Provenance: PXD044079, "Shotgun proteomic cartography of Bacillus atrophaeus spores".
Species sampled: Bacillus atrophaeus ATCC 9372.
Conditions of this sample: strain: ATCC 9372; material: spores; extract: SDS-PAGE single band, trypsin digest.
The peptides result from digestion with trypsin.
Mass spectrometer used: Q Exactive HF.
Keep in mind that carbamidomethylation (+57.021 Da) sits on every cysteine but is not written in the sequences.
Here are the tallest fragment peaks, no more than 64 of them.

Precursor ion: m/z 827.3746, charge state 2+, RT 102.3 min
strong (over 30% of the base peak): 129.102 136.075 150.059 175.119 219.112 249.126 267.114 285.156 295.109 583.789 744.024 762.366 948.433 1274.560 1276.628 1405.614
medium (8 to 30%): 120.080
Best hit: YMTGQTLHIDGGMVM
P(correct): 90%
Intensity explained: 45%
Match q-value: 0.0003
From protein: 3-oxoacyl-[acyl-carrier-protein] reductase (BATR1942_05750, A0ABN3Z7Z1)
Position in protein: 232-246
Taxon: Bacillus atrophaeus
Order taken from the database: Y1-M2, T3-G12
Peak identities:
| m/z | ion |
|---|---|
| 136.075 | immonium Y |
| 150.059 | y1 |
| 249.126 | y2 |
| 267.114 | a2 |
| 295.109 | b2 |
| 1274.560 | b12 |
| 1405.614 | b13 |